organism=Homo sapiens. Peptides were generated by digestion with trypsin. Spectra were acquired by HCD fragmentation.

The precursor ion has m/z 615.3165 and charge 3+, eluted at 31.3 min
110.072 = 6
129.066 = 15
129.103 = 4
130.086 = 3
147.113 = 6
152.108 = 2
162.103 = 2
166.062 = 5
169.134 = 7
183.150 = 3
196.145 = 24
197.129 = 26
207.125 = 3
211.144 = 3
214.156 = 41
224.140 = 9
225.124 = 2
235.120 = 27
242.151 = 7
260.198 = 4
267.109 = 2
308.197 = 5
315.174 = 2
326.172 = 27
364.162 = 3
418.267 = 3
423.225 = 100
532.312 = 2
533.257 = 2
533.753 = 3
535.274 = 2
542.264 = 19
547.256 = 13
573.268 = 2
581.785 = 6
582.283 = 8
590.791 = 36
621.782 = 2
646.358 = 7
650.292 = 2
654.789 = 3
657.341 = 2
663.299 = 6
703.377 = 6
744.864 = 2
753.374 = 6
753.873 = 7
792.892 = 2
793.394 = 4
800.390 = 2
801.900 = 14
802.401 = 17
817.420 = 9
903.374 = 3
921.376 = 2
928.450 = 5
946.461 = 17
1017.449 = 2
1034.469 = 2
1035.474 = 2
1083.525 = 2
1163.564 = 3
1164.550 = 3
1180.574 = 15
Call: QIPPLDPHENGNNGTIK, probability 0.99
PTMs: none
Calculated mass: 1842.9224 Da
Precursor mass error: +2.8 ppm
Intensity explained: 77%
Cleavages seen: 12 of 16
Protein match: Ras-related protein Rab-31 (RAB31, Q13636)
Residues: 166-182
Observed mass: 1842.928 Da
What each peak is:
110.072 = 6 imm(H)
129.066 = 15 ?
129.103 = 4 y1-H2O
130.086 = 3 y1-NH3
147.113 = 6 y1
152.108 = 2 ?
162.103 = 2 ?
166.062 = 5 ?
169.134 = 7 ?
183.150 = 3 int(IP-CO)
196.145 = 24 ?
197.129 = 26 ?
207.125 = 3 int(PH-CO)
211.144 = 3 int(IP)
214.156 = 41 a2
224.140 = 9 b2-H2O
225.124 = 2 b2-NH3
235.120 = 27 int(PH)
242.151 = 7 b2
260.198 = 4 y2
267.109 = 2 int(HE)
308.197 = 5 int(IPP)
315.174 = 2 ?
326.172 = 27 int(PLD)
364.162 = 3 int(PHE)
418.267 = 3 y4
423.225 = 100 int(PPLD)
532.312 = 2 y5
533.257 = 2 y10-H2O(2+)
533.753 = 3 y10-NH3(2+)
535.274 = 2 ?
542.264 = 19 y10(2+)
547.256 = 13 ?
573.268 = 2 ?
581.785 = 6 y11-H2O(2+)
582.283 = 8 y11-NH3(2+)
590.791 = 36 y11(2+)
621.782 = 2 ?
646.358 = 7 y6
650.292 = 2 ?
654.789 = 3 ?
657.341 = 2 int(PPLDPH)
663.299 = 6 ?
703.377 = 6 y7
744.864 = 2 y14-NH3(2+)
753.374 = 6 y14(2+)
753.873 = 7 y14(2+) iso1
792.892 = 2 y15-H2O(2+)
793.394 = 4 ?
800.390 = 2 y8-NH3
801.900 = 14 y15(2+)
802.401 = 17 y15(2+) iso1
817.420 = 9 y8
903.374 = 3 ?
921.376 = 2 ?
928.450 = 5 y9-H2O
946.461 = 17 y9
1017.449 = 2 ?
1034.469 = 2 ?
1035.474 = 2 ?
1083.525 = 2 y10
1163.564 = 3 ?
1164.550 = 3 ?
1180.574 = 15 y11